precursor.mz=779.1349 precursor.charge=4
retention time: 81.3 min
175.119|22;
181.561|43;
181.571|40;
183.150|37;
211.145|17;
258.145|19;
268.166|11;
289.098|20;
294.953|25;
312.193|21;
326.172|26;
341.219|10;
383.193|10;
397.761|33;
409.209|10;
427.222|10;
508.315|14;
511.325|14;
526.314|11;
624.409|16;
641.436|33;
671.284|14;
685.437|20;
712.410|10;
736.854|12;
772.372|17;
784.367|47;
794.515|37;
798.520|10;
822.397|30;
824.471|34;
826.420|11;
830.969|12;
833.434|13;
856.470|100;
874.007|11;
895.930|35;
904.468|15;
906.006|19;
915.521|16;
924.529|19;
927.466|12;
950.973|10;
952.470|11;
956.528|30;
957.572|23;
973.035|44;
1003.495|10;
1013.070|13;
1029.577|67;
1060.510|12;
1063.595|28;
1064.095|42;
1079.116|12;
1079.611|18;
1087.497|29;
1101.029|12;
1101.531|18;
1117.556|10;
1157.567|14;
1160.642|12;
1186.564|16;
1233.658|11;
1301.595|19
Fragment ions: 175.12: y1 +R | 826.42: y6 | 927.47: y7 +T | 1087.50: y8 +C(+57.02) | 1186.56: y9 +V | 1301.60: y10 +D | 822.40: y13++ +TAK(+42.01) | 895.93: y14++ +F | 952.47: y15++ +L | 1060.51: y17++ +DT | 289.10: b2 +C(+57.02)Q | 671.28: b6 | 784.37: b7 +L
Proposed peptide: C(+57.02)QPVEGLPLDTLFTAK(+42.01)DVC(+57.02)TTK(+42.01)NHER, probability 85%
Modifications: carbamidomethylation on C1, acetylation on K16, carbamidomethylation on C19 and acetylation on K22
Precursor mass error: +4.7 ppm
Explained intensity: 20%
Cleavages seen: 13 of 25
Protein: Diacylglycerol pyrophosphate phosphatase 1 (DPP1, Q05521)
Neutral mass: 3112.510 Da

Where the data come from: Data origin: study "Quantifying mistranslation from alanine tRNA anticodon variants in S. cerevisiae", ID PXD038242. The sample was obtained from Saccharomyces cerevisiae. Experimental condition: material: cells; medium: medium lacking leucine and uracil. The peptides result from digestion with trypsin. Fragmentation: HCD; instrument: Orbitrap Eclipse.